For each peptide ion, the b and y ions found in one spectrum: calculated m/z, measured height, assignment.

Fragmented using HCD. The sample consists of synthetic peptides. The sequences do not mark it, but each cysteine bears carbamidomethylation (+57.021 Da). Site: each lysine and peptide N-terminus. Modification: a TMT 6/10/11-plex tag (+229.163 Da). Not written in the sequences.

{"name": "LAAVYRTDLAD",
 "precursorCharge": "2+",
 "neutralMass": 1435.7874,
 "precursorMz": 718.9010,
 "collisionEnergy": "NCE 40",
 "mz": [560.322,584.397,485.328,343.254,414.291,1094.548,452.284,747.460,616.864,205.082,652.382,1023.511,134.045,502.808,690.342,853.405,952.473,1119.636,318.166],
 "int": [1.00,0.65,0.50,0.46,0.29,0.17,0.14,0.13,0.10,0.09,0.07,0.07,0.05,0.04,0.04,0.04,0.03,0.03,0.01],
 "ann": ["b8 2+","b4","b3","b1","b2","y10","b6 2+","b5","b9 2+","y2","b10 2+","y9","y1","b7 2+","y6","y7","y8","b8","y3"]}

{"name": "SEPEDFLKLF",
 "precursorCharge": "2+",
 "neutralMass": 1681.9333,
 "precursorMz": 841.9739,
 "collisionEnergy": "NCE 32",
 "mz": [702.892,759.434,446.245,787.367,1237.703,896.581,636.428,317.202,1047.520,749.512,934.436,672.340,1011.608,1366.746,1140.650,543.298,619.355],
 "int": [1.00,0.84,0.78,0.71,0.65,0.56,0.20,0.17,0.14,0.12,0.12,0.10,0.10,0.09,0.03,0.02,0.01],
 "ann": ["b8 2+","b9 2+","b2","b5","y8","y5","y3","b1","b7","y4","b6","b4","y6","y9","y7","b3","y8 2+"]}

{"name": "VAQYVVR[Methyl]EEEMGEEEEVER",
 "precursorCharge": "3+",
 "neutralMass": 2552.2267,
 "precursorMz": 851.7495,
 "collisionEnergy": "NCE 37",
 "mz": [175.119,691.398,528.334,329.239,790.466,403.230,400.276,661.315,976.422,889.534,882.445,532.273,946.967,1077.486,1107.462,723.893,789.413,659.372,1011.488,304.162,817.924,1076.009,1113.005,1236.505,1365.547,530.329,594.851],
 "int": [1.00,0.50,0.45,0.42,0.39,0.33,0.30,0.27,0.27,0.25,0.24,0.21,0.21,0.21,0.20,0.16,0.16,0.15,0.15,0.13,0.13,0.13,0.13,0.11,0.10,0.08,0.06],
 "ann": ["y1","b4","b3","b1","b5","y3","b2","y5","y8","b6","b13 2+","y4","b14 2+","y17 2+","y9","b10 2+","b11 2+","b9 2+","b15 2+","y2","b12 2+","b16 2+","y18 2+","y10","y11","b7 2+","b8 2+"]}

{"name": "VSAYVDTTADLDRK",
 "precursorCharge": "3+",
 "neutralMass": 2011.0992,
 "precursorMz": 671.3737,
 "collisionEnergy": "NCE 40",
 "mz": [650.371,380.748,266.692,864.466,487.308,574.827,329.239,376.276,416.271,749.440,532.377,842.441,760.488,1263.674,1148.647,1252.626,1362.743,763.407,946.552,681.875,875.515,965.514,1047.600,1525.806,632.341,798.925,438.261,473.780,524.303,647.404,1683.875,324.206,1480.737,818.923,1066.562,1137.599,1596.843],
 "int": [1.00,0.89,0.75,0.70,0.67,0.62,0.54,0.51,0.37,0.31,0.28,0.26,0.24,0.23,0.18,0.16,0.13,0.11,0.11,0.09,0.09,0.09,0.09,0.09,0.08,0.08,0.06,0.06,0.06,0.06,0.06,0.05,0.05,0.04,0.04,0.03,0.02],
 "ann": ["b4","y4 2+","y2 2+","b6","b3","y8 2+","b1","y1","b2","b5","y2","y13 2+","y4","y9","y8","b10","y10","y11 2+","y6","y10 2+","y5","b7","y7","y11","y9 2+","y12 2+","y5 2+","y6 2+","y7 2+","y3","y13","y3 2+","b12","b13 2+","b8","b9","y12"]}

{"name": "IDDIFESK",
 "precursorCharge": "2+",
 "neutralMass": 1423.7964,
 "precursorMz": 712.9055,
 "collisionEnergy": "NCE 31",
 "mz": [573.308,852.503,458.281,463.308,739.419,967.530,962.503,1082.557,343.254,686.392,376.276,592.350,833.461],
 "int": [1.00,0.69,0.46,0.38,0.38,0.38,0.31,0.31,0.23,0.23,0.15,0.15,0.15],
 "ann": ["b3","y5","b2","y2","y4","y6","b6","y7","b1","b4","y1","y3","b5"]}

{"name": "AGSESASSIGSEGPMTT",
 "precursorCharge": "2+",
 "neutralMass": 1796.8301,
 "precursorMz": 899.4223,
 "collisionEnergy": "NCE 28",
 "mz": [1292.617,1019.521,1349.638,906.437,506.228,449.206,1076.542,732.373,819.405,1163.574,779.324,221.113,574.303,1577.731,635.271,661.335,722.303,301.207,445.261],
 "int": [1.00,0.94,0.82,0.49,0.47,0.43,0.35,0.34,0.33,0.32,0.23,0.19,0.13,0.11,0.10,0.10,0.07,0.04,0.04],
 "ann": ["b12","b9","b13","b8","y5","y4","b10","b6","b7","b11","y8","y2","b4","b15","y6","b5","y7","b1","b3"]}

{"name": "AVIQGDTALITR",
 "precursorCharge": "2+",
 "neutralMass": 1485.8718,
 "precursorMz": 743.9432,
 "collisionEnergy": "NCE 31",
 "mz": [674.420,175.119,301.207,400.276,513.360,813.467,846.468,1087.611,1186.679,974.527,985.552,1098.636],
 "int": [1.00,0.50,0.50,0.50,0.50,0.50,0.50,0.50,0.50,0.25,0.25,0.25],
 "ann": ["y6","y1","b1","b2","b3","b6","y8","y10","y11","y9","b8","b9"]}

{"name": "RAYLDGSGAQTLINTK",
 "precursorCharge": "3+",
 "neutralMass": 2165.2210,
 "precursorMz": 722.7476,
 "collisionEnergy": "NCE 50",
 "mz": [424.745,848.483,376.276,591.366,525.282,477.323,386.271,496.772,1049.558,620.372,704.450,453.256,560.801,733.456,310.690,1120.595,193.639,457.308,905.504,624.830,367.232,992.536,817.534,675.354],
 "int": [1.00,0.74,0.65,0.54,0.48,0.40,0.31,0.24,0.24,0.18,0.18,0.16,0.14,0.12,0.11,0.11,0.10,0.10,0.09,0.08,0.07,0.06,0.04,0.03],
 "ann": ["b5 2+","b5","y1","y3","b8 2+","y2","b1","b7 2+","b8","b3","y4","b6 2+","b9 2+","b4","b3 2+","b9","b1 2+","b2","b6","b10 2+","b4 2+","b7","y5","b11 2+"]}

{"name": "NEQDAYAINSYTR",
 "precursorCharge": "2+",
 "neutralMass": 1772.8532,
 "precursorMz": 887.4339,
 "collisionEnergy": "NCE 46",
 "mz": [716.341,787.378,175.119,344.213,473.256,950.442,601.314,276.167,1058.526,1021.479,526.262,439.230,640.305,753.389,824.426,987.489],
 "int": [1.00,0.55,0.49,0.43,0.31,0.20,0.14,0.10,0.10,0.08,0.07,0.06,0.05,0.03,0.03,0.02],
 "ann": ["b4","b5","y1","b1","b2","b6","b3","y2","y9","b7","y4","y3","y5","y6","y7","y8"]}

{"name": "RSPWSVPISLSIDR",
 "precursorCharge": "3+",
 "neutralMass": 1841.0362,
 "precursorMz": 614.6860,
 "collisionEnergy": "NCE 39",
 "mz": [422.237,900.515,690.378,175.119,471.772,843.467,520.298,803.462,490.262,450.761,620.356,942.536,576.840,603.346,378.721,834.470,720.414,193.639,386.271,237.155,676.898,290.146,403.230,473.303,756.435,999.583,1086.615,500.295,1369.747],
 "int": [1.00,0.89,0.82,0.69,0.47,0.30,0.28,0.26,0.21,0.20,0.20,0.17,0.15,0.15,0.12,0.10,0.09,0.07,0.07,0.06,0.06,0.04,0.04,0.04,0.04,0.04,0.04,0.01,0.01],
 "ann": ["b5 2+","y8","y6","y1","b6 2+","b5","b7 2+","y7","y4","y8 2+","b9 2+","b6","b8 2+","y5","b4 2+","b13 2+","b11 2+","b1 2+","b1","b2 2+","b10 2+","y2","y3","b2","b4","y9","y10","y9 2+","y12"]}